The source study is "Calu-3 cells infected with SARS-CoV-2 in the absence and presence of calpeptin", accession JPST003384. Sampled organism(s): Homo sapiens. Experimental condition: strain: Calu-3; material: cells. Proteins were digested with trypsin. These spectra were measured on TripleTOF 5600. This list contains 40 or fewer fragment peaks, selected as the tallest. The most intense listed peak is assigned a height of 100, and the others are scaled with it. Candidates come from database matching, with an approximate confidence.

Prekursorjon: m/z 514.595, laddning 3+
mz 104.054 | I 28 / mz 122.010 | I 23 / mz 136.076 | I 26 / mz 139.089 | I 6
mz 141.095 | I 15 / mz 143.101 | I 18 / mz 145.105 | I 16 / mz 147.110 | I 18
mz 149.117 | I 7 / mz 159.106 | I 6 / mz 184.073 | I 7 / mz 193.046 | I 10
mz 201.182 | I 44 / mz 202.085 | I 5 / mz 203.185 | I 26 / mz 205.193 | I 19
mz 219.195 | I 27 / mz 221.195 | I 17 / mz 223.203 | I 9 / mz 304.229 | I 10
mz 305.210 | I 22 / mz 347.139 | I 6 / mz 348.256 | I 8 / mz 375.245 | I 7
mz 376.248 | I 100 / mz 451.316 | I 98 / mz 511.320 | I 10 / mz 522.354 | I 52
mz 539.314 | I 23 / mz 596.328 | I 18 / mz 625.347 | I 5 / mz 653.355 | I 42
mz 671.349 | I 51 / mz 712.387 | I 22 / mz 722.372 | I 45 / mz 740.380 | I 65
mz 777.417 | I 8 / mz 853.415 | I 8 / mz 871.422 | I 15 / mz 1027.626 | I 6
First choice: [+304.2054]-AYGGSMC[+45.9877]AK[+304.2054] (confident, 99%)
Elemental formula: C51[13C]14H108N16[15N]2O18S3
Monoisotopic mass: 1540.7662 Da
Explained intensity: 67%
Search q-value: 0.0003
Protein match: Large ribosomal subunit protein eL34 (RPL34, P49207)
Position in protein: 77-85
Taxon: Homo sapiens
Observed mass: 1540.763 Da
Order not shown by the fragments: none
Assigned peaks: 104.054 [M immonium], 136.076 [Y immonium], 305.210 [cleaved tag], 348.256 [a1], 376.248 [b1], 451.316 [y1], 511.320 [a2], 522.354 [y2], 539.314 [b2], 596.328 [b3], 653.355 [b4], 671.349 [y3], 712.387 [a5], 722.372 [b5-H2O], 740.380 [b5], 853.415 [b6-H2O], 871.422 [b6]